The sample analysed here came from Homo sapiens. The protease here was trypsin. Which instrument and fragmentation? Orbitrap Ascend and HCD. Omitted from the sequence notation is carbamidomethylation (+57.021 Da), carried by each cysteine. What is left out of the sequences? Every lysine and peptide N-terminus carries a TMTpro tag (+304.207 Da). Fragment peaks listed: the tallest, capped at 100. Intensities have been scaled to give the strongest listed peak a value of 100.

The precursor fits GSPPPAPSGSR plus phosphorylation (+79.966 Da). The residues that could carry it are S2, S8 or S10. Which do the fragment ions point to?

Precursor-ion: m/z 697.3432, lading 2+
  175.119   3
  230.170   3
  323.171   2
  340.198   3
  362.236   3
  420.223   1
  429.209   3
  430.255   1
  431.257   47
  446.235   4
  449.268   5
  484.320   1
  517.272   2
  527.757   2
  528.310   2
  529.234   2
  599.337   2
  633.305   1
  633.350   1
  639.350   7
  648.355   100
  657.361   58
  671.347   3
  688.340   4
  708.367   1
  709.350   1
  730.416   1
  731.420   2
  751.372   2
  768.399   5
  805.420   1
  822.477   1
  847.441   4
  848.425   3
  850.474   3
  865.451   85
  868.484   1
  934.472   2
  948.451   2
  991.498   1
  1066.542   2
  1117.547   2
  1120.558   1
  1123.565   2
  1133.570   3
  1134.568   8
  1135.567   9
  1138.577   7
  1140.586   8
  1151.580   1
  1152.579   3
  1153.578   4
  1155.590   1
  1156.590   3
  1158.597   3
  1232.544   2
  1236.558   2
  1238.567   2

Site assignment: S2 (GS(+79.97)PPPAPSGSR). Agreement with y7 at 671.347, y8 at 768.399 and y9 at 865.451 is found for S2 but not for S8. The assignment to S2 agrees with y7 at 671.347, y8 at 768.399 and y9 at 865.451, while the assignment to S10 does not.

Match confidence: very strong
Marked peaks:
m/z 175.119: y1
m/z 362.236: b1
m/z 431.257: b2-H3PO4
m/z 528.310: b3-H3PO4
m/z 529.234: b2
m/z 648.355: precursor-H3PO4^2
m/z 671.347: y7
m/z 688.340: precursor-H2O^2
m/z 751.372: y8-NH3
m/z 768.399: y8
m/z 847.441: y9-H2O
m/z 848.425: y9-NH3
m/z 865.451: y9
m/z 934.472: y10-H3PO4